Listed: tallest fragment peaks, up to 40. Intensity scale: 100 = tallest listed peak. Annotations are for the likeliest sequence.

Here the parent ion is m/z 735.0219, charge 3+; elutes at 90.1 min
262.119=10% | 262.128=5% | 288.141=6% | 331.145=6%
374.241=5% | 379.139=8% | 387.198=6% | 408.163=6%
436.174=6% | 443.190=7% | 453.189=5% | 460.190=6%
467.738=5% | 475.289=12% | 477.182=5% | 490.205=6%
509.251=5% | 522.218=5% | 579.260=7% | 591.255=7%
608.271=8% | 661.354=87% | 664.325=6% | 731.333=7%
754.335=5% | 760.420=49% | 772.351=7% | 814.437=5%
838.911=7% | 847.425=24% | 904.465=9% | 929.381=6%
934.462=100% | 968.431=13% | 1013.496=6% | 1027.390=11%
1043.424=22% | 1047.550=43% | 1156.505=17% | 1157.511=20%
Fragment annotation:
- 374.241: y4
- 475.289: y5 +T
- 661.354: y7 +GE
- 760.420: y8 +V
- 934.462: y9 +C[Propionamide]
- 467.738: y9++
- 1047.550: y10 +L
- 608.271: b6
- 929.381: b8 +C[Propionamide]F
- 1043.424: b9 +N
- 1156.505: b10 +I
- 443.190: b5-H2O
- 262.119: int FN
- 331.145: int C[Propionamide]VG
- 1157.511: b10 13C
Suggested sequence: STSQGFC[Propionamide]FNILC[Propionamide]VGETGIGK
Reliability: 90%
PTMs: propionamide on C7 and propionamide on C12
Calculated mass: 2202.0449 Da
Protein's organism: Homo sapiens
Order not fixed by the main ion series: S1-F6, C7-F8, G14-E15, G17-K20

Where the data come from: Species: Homo sapiens. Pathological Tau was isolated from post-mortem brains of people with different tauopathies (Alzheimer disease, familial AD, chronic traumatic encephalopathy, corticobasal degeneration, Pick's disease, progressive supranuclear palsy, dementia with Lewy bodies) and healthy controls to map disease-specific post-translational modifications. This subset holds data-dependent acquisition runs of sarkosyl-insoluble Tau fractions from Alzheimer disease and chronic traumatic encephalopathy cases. Sample conditions: material: cerebral cortex; clinical group: chronic traumatic encephalopathy; extract: sarkosyl-insoluble fraction. The proteins were cleaved with trypsin. The mass spectrometer was timsTOF Pro.